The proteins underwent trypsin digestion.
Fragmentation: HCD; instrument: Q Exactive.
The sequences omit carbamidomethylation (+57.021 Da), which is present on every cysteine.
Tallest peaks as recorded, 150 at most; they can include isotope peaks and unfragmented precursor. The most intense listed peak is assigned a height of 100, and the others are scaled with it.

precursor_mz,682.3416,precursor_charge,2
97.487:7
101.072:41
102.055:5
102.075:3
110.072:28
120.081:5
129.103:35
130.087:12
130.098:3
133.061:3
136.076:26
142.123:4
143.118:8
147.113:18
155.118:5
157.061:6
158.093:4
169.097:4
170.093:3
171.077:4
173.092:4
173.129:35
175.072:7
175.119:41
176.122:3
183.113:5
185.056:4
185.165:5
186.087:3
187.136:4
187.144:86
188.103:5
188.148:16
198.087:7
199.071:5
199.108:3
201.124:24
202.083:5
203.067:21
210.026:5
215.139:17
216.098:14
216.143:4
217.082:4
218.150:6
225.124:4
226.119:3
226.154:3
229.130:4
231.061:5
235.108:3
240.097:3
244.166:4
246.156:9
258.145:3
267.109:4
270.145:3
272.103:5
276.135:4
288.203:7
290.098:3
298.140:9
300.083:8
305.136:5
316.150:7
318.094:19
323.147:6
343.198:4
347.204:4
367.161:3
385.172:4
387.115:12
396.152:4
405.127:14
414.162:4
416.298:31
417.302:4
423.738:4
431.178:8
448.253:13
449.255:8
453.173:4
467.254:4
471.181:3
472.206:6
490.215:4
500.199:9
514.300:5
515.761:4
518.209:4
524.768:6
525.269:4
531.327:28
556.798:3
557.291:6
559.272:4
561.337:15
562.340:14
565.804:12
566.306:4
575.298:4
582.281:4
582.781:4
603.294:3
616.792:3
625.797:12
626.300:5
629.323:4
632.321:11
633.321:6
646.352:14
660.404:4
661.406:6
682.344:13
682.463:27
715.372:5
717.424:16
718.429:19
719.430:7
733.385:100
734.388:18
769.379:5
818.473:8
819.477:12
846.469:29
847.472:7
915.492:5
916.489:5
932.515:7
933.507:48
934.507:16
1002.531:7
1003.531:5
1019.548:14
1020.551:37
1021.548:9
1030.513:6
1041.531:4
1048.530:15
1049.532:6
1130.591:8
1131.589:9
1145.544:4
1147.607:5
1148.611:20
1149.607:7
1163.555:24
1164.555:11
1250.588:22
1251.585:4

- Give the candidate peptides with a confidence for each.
  1. LSDDSISDDKIR (prob. 99%)

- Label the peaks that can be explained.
  158.09: y1-NH3 | 173.13: a2 | 175.07: int. SD-CO | 175.12: y1 | 176.12: y1 isotope | 183.11: b2-H2O | 185.06: int. SD-H2O | 201.12: b2 | 203.07: int. SD | 231.06: int. DD | 288.20: y2 | 298.14: b3-H2O | 300.08: int. SDD-H2O | 316.15: b3 | 318.09: int. SDD | 405.13: int. SDDS | 416.30: y3 | 417.30: y3 isotope | 423.74: y7++ | 431.18: b4 | 467.25: y8++ | 490.22: a5 | 500.20: b5-H2O | 514.30: y4-NH3 | 515.76: y9-H2O++ | 518.21: b5 | 524.77: y9++ | 525.27: y9++ isotope | 531.33: y4 | 582.28: y10++ | 582.78: y10++ isotope | 616.79: y11-H2O++ | 625.80: y11++ | 626.30: y11++ isotope | 629.32: y5-NH3 | 646.35: y5 | 682.34: precursor++ | 715.37: y6-H2O | 733.39: y6 | 734.39: y6 isotope | 846.47: y7 | 847.47: y7 isotope | 915.49: y8-H2O | 916.49: y8-H2O isotope | 933.51: y8 | 934.51: y8 isotope | 1030.51: y9-H2O | 1048.53: y9 | 1049.53: y9 isotope | 1145.54: y10-H2O | 1163.56: y10 | 1164.56: y10 isotope | 1250.59: y11 | 1251.59: y11 isotope

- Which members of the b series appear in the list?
  b2, b3, b4 and b5.

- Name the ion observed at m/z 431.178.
  The peak at m/z 431.178 is assigned to b4, which represents the first 4 residues (LSDD), charge 1+.

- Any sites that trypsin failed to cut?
  After K10; 1 in total.